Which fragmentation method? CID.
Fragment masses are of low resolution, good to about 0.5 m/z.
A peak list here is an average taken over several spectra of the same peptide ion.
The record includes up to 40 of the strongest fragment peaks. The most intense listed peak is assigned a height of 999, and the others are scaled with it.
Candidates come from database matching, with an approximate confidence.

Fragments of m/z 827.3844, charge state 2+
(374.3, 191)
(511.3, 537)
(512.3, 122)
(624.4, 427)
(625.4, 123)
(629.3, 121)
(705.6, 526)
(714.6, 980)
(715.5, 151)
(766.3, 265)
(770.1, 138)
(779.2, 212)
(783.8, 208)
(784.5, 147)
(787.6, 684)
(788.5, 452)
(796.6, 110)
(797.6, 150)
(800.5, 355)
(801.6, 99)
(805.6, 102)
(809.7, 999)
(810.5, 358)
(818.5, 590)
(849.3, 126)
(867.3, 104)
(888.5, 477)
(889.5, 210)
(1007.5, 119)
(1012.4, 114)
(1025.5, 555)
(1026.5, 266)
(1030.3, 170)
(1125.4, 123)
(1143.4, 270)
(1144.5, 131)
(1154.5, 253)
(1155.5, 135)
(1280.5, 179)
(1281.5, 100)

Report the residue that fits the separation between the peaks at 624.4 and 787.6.
Here the gap is 163.2, a match for tyrosine (Y) with its residue mass of 163.1.

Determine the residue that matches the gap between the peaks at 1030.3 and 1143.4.
Peak-to-peak difference 113.1; matches leucine or isoleucine (L/I), residue mass 113.1.

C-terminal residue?
The residue is arginine (R).

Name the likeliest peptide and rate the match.
PEGSEEHTYLHAQR [99%]

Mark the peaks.
374.3	y3 +AQR
511.3	y4 +H
624.4	y5 +L
787.6	y6 +Y
888.5	y7 +T
1025.5	y8 +H
1154.5	y9 +E
714.6	y12²⁺ +GSE
779.2	y13²⁺ +E
629.3	b6
766.3	b7 +H
867.3	b8 +T
1030.3	b9 +Y
1143.4	b10 +L
1280.5	b11 +H
1007.5	y8-H2O
849.3	b8-H2O
1012.4	b9-H2O
1125.4	b10-H2O
818.5	prec-H2O²⁺
512.3	y4 isotope
625.4	y5 isotope
788.5	y6 isotope
889.5	y7 isotope
1026.5	y8 isotope
1144.5	b10 isotope
1155.5	y9 isotope
1281.5	b11 isotope

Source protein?
Pyruvate dehydrogenase E1 component (aceE, P0AFG8), residues 443 to 456.

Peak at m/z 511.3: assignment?
What appears at m/z 511.3 is y4, namely the last 4 residues (HAQR), charge 1+.